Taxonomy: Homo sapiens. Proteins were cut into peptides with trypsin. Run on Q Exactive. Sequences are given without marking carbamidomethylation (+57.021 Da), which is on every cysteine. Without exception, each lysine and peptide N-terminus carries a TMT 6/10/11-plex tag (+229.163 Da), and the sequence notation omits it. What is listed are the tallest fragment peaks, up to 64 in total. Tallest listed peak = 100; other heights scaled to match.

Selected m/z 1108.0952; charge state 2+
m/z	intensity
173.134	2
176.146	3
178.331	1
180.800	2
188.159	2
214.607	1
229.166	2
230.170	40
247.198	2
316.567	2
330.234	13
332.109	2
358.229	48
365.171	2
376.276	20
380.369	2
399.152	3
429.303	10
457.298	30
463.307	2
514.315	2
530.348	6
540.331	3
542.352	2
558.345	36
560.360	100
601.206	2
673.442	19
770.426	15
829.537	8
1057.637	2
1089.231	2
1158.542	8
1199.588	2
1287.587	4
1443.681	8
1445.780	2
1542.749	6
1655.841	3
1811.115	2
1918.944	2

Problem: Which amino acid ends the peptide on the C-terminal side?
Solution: Lysine (K)

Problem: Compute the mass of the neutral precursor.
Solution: The neutral mass is 2214.176 Da, from (m/z − 1.00728) × 2.

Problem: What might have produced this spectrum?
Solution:
1. QVTPDGESDEVGVIPSK | secure, 99%

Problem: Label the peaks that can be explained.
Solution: [(230.170, "intact tag"), (330.234, "a1"), (332.109, "internal ESD"), (358.229, "b1"), (376.276, "y1"), (399.152, "internal PDGE"), (429.303, "a2"), (457.298, "b2"), (463.307, "y2"), (530.348, "a3"), (540.331, "b3-H2O"), (542.352, "y3-H2O"), (558.345, "b3"), (560.360, "y3"), (673.442, "y4"), (770.426, "b5"), (829.537, "y6"), (1057.637, "y8"), (1158.542, "b9"), (1287.587, "b10"), (1443.681, "b12"), (1445.780, "y12"), (1542.749, "b13"), (1655.841, "b14")]